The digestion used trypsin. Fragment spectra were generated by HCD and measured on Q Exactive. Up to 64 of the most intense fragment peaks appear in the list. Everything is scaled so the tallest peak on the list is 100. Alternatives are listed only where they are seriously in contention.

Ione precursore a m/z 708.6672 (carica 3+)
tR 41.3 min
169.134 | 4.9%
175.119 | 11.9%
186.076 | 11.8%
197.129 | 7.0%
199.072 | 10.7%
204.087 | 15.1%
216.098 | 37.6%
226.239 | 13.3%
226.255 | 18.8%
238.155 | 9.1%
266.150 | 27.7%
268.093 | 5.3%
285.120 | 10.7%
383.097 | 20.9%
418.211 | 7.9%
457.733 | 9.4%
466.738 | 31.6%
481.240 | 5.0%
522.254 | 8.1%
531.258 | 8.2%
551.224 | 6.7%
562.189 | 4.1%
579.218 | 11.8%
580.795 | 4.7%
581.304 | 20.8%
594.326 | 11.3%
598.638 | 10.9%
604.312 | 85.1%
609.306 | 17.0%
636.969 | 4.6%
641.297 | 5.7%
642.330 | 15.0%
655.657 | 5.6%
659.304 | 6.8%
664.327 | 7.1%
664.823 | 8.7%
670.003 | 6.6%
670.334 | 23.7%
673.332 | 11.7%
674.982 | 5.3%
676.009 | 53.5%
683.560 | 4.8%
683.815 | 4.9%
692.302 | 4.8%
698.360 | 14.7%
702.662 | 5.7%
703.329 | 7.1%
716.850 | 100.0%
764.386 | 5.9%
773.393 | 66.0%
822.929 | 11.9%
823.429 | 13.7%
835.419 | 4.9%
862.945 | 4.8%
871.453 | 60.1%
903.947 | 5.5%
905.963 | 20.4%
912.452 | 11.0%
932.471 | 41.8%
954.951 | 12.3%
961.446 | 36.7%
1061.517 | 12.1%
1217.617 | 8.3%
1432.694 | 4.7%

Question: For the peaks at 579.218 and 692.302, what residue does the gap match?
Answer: The peaks are 113.084 apart, matching leucine or isoleucine (L/I) with residue mass 113.084.

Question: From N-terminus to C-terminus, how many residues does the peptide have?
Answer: Residue count: 19.

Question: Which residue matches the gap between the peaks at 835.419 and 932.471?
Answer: The difference is 97.052, which corresponds to proline (P), residue mass 97.053.

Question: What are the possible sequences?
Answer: TNS[Phospho]PVISQGVEPHGTHVER
ID confidence: confident
Also possible: nothing close

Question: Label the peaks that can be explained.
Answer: {"716.85": "y13++", "773.39": "y14++", "871.45": "y16++", "676.01": "p-H3PO4+++", "932.47": "y8", "216.10": "b2", "466.74": "y8++", "383.10": "b3", "581.30": "y16+++", "905.96": "y17-H3PO4++", "609.31": "y11++", "698.36": "y6", "823.43": "y15++ isotope", "954.95": "y17++", "1061.52": "y9", "175.12": "y1", "822.93": "y15++", "579.22": "b5", "673.33": "y12++", "594.33": "b6-H3PO4", "199.07": "b2-NH3", "285.12": "b3-H3PO4", "457.73": "y8-H2O++", "664.82": "y12-H2O++ isotope", "531.26": "y9++", "522.25": "y9-H2O++", "418.21": "y7++", "664.33": "y12-H2O++", "197.13": "int PV", "551.22": "a5", "764.39": "y14-H2O++", "702.66": "p-H2O+++", "674.98": "y18+++", "481.24": "b5-H3PO4", "835.42": "y7", "169.13": "int PV-CO", "862.95": "y16-NH3++", "692.30": "b6", "580.80": "y10++", "1432.69": "y13", "636.97": "y17+++", "562.19": "b5-NH3"}